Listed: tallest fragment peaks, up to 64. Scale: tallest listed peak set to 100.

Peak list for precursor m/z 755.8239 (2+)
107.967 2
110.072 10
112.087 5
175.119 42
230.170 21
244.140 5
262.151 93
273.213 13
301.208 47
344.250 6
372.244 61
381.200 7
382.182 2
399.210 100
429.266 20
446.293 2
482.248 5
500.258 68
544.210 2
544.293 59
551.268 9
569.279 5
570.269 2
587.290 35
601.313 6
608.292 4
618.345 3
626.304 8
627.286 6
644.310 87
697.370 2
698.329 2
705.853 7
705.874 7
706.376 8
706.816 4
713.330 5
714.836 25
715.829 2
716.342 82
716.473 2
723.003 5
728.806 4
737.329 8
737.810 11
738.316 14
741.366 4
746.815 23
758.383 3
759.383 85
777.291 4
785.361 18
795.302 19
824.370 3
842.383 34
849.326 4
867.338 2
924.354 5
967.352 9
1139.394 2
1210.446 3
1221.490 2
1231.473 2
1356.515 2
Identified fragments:
175.119 y1
262.151 y2
399.210 y3
500.258 y4
587.290 y5
644.310 y6
795.302 y7
967.352 y9
1139.394 y11
1210.446 y12
301.208 b1
372.244 b2
429.266 b3
544.293 b4
601.313 b5
716.342 b6
867.338 b7
924.354 b8
244.140 y2-H2O
381.200 y3-H2O
382.182 y3-NH3
482.248 y4-H2O
569.279 y5-H2O
570.269 y5-NH3
626.304 y6-H2O
627.286 y6-NH3
777.291 y7-H2O
698.329 b6-H2O
849.326 b7-H2O
273.213 a1
344.250 a2
746.815 parent-H2O^2
110.072 imm(H)
112.087 imm(R-NH3)
230.170 tag ion
Peptide call: [TMT6plex]-AAGDGDC[Trioxidation]GSTHSR (fairly confident, 90%)
Modifications: a TMT 6/10/11-plex tag on the N-terminus and trioxidation on C7 | Molecular formula: C53[13C]4H92N19[15N]O26S | Calculated mass: 1509.6317 Da | Mass error: +1.0 ppm | Backbone bonds with an ion: 12 of 12 | Species: Mus musculus

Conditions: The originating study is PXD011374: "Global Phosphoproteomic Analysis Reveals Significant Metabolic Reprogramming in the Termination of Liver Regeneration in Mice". The sample was obtained from Mus musculus. Sample details: material: liver; extract: phosphopeptides (IMAC enrichment). Digestion: trypsin. Fragmentation by HCD; spectra measured on Q Exactive Plus.